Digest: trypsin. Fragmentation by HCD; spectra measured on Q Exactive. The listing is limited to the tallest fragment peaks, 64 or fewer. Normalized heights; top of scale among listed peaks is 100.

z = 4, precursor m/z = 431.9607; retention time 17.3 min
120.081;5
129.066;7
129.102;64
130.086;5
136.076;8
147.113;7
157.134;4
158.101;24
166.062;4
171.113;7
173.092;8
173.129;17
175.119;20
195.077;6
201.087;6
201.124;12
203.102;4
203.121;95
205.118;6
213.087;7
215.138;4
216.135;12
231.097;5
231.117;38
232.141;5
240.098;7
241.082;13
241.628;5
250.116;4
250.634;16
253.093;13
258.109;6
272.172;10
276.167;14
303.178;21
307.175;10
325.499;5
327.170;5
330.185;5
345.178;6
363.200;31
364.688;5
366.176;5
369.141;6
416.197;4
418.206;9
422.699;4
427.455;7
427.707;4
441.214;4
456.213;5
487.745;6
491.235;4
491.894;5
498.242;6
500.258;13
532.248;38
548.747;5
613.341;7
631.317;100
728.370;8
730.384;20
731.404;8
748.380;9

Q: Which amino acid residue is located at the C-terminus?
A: R (arginine).

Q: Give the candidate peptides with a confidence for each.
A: SKEEQELH[Oxidation]DIHSTR
Match probability: 0.90

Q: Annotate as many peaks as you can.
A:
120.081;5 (?)
129.066;7 (?)
129.102;64 (?)
130.086;5 (?)
136.076;8 (?)
147.113;7 (?)
157.134;4 (?)
158.101;24 (?)
166.062;4 (?)
171.113;7 (?)
173.092;8 (b3++)
173.129;17 (?)
175.119;20 (y1+)
195.077;6 (?)
201.087;6 (?)
201.124;12 (?)
203.102;4 (?)
203.121;95 (?)
205.118;6 (y5+++)
213.087;7 (?)
215.138;4 (?)
216.135;12 (b2+)
231.097;5 (?)
231.117;38 (?)
232.141;5 (?)
240.098;7 (?)
241.082;13 (?)
241.628;5 (y4-H2O++)
250.116;4 (?)
250.634;16 (y4++)
253.093;13 (?)
258.109;6 (?)
272.172;10 (?)
276.167;14 (y2+)
303.178;21 (?)
307.175;10 (y5++)
325.499;5 (?)
327.170;5 (b3-H2O+)
330.185;5 (?)
345.178;6 (b3+)
363.200;31 (y3+)
364.688;5 (y6++)
366.176;5 (DIH internal)
369.141;6 (?)
416.197;4 (?)
418.206;9 (?)
422.699;4 (?)
427.455;7 (p-H2O++++)
427.707;4 (p-NH3++++)
441.214;4 (y7++)
456.213;5 (b4-H2O+)
487.745;6 (?)
491.235;4 (?)
491.894;5 (?)
498.242;6 (?)
500.258;13 (y4+)
532.248;38 (?)
548.747;5 (?)
613.341;7 (y5+)
631.317;100 (?)
728.370;8 (y6+)
730.384;20 (?)
731.404;8 (?)
748.380;9 (?)